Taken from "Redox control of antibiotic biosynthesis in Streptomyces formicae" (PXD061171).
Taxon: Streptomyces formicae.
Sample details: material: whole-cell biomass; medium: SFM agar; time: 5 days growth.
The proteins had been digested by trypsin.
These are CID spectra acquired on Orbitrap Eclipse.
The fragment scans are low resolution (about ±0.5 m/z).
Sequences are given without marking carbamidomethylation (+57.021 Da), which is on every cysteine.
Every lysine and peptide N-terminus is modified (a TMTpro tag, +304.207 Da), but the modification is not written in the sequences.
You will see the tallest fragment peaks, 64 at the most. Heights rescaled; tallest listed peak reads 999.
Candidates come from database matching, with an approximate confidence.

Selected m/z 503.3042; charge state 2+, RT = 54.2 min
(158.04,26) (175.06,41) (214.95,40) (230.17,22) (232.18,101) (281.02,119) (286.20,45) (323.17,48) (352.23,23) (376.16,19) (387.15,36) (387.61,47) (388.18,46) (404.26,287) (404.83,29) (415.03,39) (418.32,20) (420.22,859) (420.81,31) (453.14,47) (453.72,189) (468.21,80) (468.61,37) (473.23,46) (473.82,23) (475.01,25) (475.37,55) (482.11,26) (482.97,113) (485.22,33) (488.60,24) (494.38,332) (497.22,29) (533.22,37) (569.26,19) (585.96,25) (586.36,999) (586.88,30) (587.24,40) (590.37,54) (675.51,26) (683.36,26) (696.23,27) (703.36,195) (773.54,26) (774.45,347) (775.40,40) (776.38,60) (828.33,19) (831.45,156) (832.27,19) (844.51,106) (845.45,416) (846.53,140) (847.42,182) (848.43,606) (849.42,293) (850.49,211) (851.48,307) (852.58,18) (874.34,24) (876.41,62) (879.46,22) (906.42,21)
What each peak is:
y1: 175.06
y2: 232.18
y5: 473.23
y6: 586.36
b1: 420.22
b2: 533.22
b3: 590.37
b4: 703.36
b5: 774.45
b6: 831.45
y1-NH3: 158.04
y3-NH3: 286.20
precursor-H2O^2: 494.38
b5 M+1: 775.40
b6 M+1: 832.27
Ranking:
* DLGLAGR [0.99]
Theoretical neutral mass: 1004.5939 Da; Matched intensity: 44%; Bonds covered: 6 of 6; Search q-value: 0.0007; Precursor neutral mass: 1004.594 Da